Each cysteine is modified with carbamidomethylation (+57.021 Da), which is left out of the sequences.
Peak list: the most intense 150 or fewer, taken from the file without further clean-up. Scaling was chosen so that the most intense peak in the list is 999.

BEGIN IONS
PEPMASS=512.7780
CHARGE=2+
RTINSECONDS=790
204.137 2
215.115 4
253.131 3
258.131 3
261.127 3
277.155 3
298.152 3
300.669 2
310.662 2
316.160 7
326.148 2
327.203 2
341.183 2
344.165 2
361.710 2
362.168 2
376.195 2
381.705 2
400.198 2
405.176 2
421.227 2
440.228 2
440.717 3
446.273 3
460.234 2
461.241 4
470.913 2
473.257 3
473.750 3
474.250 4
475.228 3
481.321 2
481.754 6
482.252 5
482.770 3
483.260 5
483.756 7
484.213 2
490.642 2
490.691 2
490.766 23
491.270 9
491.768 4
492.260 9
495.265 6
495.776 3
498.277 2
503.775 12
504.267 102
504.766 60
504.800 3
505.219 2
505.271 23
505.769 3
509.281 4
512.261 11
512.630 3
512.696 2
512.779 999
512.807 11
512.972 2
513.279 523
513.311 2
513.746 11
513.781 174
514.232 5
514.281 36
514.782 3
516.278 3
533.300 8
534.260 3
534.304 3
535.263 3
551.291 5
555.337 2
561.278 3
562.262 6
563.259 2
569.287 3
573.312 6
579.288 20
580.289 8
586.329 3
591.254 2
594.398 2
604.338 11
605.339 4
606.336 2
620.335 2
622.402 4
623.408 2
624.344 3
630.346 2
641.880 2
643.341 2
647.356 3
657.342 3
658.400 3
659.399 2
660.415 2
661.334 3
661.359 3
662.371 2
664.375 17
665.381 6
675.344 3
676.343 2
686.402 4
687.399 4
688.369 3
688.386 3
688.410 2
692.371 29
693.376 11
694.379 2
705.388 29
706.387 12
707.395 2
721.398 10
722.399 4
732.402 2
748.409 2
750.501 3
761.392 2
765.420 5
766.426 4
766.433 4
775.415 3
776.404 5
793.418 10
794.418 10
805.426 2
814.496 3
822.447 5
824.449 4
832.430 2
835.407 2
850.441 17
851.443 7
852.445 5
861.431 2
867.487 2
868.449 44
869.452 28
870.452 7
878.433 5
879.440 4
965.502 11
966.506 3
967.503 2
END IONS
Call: RYTASLTGR 0.99
Calculated monoisotopic mass: 1023.5461 Da; Precursor error: -4.6 ppm; Backbone bonds with an ion: 8 of 8; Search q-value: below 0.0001; From protein: TonB-dependent receptor, plug (NU08_2201, A0A444VYC0); Residues: 801-809; Neutral mass: 1023.541 Da; Order not shown by the fragments: none
Assigned peaks:
mz,ion
215.115,y2-NH3
316.160,y3-NH3
421.227,b3
446.273,y4
474.250,b4-H2O
475.228,b4-NH3
492.260,b4
503.775,parent-H2O^2
504.267,parent-NH3^2
504.766,parent-NH3^2 13C
505.271,parent-NH3^2 13C2
505.769,parent-NH3^2 13C3
512.779,parent^2
513.279,parent^2 13C
513.781,parent^2 13C2
514.281,parent^2 13C3
516.278,y5-NH3
533.300,y5
534.304,y5 13C
551.291,a5
561.278,b5-H2O
562.262,b5-NH3
579.288,b5
580.289,b5 13C
586.329,y6-H2O
604.338,y6
605.339,y6 13C
664.375,a6
665.381,a6 13C
675.344,b6-NH3
676.343,b6-NH3 13C
688.369,y7-NH3
692.371,b6
693.376,b6 13C
694.379,b6 13C2
705.388,y7
706.387,y7 13C
707.395,y7 13C2
765.420,a7
766.426,a7 13C
775.415,b7-H2O
776.404,b7-NH3
793.418,b7
794.418,b7 13C
822.447,a8
832.430,b8-H2O
850.441,b8
851.443,b8 13C
852.445,b8 13C2
868.449,y8
869.452,y8 13C
870.452,y8 13C2

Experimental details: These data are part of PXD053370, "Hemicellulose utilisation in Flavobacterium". Sample species: Flavobacterium sp. F52. Sample conditions: strain: DSM2064 (UW101); material: whole cells; medium: minimal A medium with xyloglucan. Cleavage enzyme: trypsin. Measurements were performed with Orbitrap Fusion as the instrument.